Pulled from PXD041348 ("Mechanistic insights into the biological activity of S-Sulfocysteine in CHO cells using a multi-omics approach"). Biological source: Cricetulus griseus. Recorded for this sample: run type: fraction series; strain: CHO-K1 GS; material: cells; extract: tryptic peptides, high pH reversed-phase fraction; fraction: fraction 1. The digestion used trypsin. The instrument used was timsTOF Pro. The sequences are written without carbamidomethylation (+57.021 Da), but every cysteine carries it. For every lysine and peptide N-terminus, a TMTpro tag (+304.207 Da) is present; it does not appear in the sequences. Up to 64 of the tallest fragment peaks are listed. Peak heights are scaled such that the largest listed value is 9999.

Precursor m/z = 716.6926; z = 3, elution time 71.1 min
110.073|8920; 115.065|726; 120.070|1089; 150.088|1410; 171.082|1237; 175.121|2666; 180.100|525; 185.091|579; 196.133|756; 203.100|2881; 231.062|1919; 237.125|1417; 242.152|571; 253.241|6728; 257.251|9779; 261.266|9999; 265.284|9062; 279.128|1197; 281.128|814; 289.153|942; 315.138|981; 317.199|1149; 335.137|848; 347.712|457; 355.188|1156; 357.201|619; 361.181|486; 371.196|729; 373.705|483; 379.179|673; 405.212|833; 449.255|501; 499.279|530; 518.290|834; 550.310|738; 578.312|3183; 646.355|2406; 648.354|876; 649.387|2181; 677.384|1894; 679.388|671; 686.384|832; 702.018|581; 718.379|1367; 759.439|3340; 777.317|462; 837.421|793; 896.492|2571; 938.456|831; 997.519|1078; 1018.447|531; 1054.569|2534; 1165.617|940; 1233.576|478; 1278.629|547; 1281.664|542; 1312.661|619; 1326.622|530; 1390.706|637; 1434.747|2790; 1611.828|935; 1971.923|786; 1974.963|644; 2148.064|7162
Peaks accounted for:
* 175.121 = y(1)
* 405.212 = y(3)
* 518.290 = y(4)
* 646.355 = y(5)
* 759.439 = y(6)
* 896.492 = y(7)
* 499.279 = y(8)^2+
* 1054.569 = y(9)
* 578.312 = b(3)
* 677.384 = b(4)
* 837.421 = b(5)
* 1165.617 = y(10)-NH3
* 550.310 = a(3)
* 649.387 = a(4)
* 2148.064 = prec
* 110.073 = imm(H)
Candidate peptides: {"EGSVCEQGTHLQLTER": 0.99}
Modified residues: only the fixed ones
Formula: C82[13C]7H147N25[15N]2O32S
Theoretical neutral mass: 2147.0602 Da
Precursor error: -2.0 ppm
Bond coverage: 11 of 15
Observed mass: 2147.056 Da